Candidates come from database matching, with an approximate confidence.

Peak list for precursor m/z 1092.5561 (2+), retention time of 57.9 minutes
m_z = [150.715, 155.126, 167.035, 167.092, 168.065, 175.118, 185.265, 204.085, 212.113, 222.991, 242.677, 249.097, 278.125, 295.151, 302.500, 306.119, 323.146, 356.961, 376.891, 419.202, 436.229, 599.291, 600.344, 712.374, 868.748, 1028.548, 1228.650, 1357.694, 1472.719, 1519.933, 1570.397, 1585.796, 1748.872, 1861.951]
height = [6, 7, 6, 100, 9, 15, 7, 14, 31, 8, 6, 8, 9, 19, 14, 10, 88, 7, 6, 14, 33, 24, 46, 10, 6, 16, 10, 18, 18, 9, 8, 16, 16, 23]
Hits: {"[Carbamidomethyl]-HQLYIDETVNSNIPTNLR": 0.65, "H[Carbamidomethyl]QLYIDETVNSNIPTNLR": 0.10}
Same sequence; the site is what is uncertain.
Annotated peaks under the best match:
  167.09 a1
  323.15 b2
  600.34 y5
  436.23 b3
  599.29 b4
  1861.95 y16
  295.15 a2
  1472.72 y13
  1357.69 y12
  1585.80 y14
  1748.87 y15
  1028.55 y9
  175.12 y1
  419.20 b3-NH3
  1228.65 y11
  306.12 b2-NH3
  712.37 b5

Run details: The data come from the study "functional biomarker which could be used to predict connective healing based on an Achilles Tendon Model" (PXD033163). Species sampled: Homo sapiens. Sample details: material: Achilles tendon biopsy; clinical group: acute Achilles tendon rupture; method: C18 nanoLC, Q Exactive HF, data-dependent HCD. Protease: trypsin. The data were collected using HCD fragmentation.